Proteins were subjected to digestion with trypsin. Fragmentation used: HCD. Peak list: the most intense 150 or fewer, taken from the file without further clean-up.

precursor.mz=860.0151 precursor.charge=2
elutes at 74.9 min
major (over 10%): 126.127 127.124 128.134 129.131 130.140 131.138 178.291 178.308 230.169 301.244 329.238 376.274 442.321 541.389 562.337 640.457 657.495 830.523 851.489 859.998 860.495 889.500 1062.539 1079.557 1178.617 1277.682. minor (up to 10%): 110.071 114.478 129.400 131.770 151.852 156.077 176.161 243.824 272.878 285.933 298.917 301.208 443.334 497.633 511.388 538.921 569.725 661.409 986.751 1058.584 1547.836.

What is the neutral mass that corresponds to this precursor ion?
The value is 1718.016 Da, the product of (m/z − 1.00728) and 2.

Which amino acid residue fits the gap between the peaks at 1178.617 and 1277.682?
It works out to 99.065, which fits valine (V) (residue mass 99.068).

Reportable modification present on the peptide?
Yes. Modification entry: a TMT 6/10/11-plex tag on the N-terminus, oxidation to kynurenine on W5 and a TMT 6/10/11-plex tag on K11.

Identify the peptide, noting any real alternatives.
[TMT6plex]-VIVVW[Trp->Kynurenin]NNVGEK[TMT6plex], highly likely

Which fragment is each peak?
376.27 y1; 562.34 y3; 661.41 y4; 889.50 y6; 1079.56 y7; 1178.62 y8; 1277.68 y9; 329.24 b1; 442.32 b2; 541.39 b3; 640.46 b4; 830.52 b5; 1062.54 y7-NH3; 301.24 a1; 851.49 precursor-NH3(2+); 230.17 cleaved tag; 126.13 reporter ion; 127.12 reporter ion; 128.13 reporter ion; 129.13 reporter ion; 130.14 reporter ion; 131.14 reporter ion